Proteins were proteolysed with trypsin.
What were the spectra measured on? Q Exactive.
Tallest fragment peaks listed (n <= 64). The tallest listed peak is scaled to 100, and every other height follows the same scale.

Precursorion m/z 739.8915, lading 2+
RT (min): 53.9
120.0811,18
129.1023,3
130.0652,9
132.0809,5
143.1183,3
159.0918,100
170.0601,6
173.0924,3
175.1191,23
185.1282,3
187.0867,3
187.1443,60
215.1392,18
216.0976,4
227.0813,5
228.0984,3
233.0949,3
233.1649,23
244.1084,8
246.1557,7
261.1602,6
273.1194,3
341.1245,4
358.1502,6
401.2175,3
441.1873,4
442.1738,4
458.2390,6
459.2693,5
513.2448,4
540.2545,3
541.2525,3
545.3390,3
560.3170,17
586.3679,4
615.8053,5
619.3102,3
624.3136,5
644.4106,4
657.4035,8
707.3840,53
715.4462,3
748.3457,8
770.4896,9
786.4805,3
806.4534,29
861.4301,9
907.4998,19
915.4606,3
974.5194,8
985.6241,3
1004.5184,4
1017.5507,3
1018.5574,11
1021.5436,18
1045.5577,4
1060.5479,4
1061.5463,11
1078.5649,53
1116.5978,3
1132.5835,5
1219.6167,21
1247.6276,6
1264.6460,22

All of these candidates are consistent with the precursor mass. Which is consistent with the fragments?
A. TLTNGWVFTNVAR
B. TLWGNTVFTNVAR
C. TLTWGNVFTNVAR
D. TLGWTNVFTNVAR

B = TLWGNTVFTNVAR. Totals of matched b and y ions: 8 for A, 13 for B, 8 for C and 10 for D.

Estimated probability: 99%
Fragment assignments:
- 175.12: y1
- 246.16: y2
- 459.27: y4
- 560.32: y5
- 707.38: y6
- 806.45: y7
- 907.50: y8
- 1021.54: y9
- 1078.56: y10
- 1264.65: y11
- 215.14: b2
- 401.22: b3
- 458.24: b4
- 1004.52: y9-NH3
- 1060.55: y10-H2O
- 1061.55: y10-NH3
- 1247.63: y11-NH3
- 624.31: y11-NH3++
- 187.14: a2
- 216.10: int. NT
- 244.11: int. WG
- 273.12: int. GNT
- 358.15: int. WGN
- 120.08: Imm-F
- 159.09: Imm-W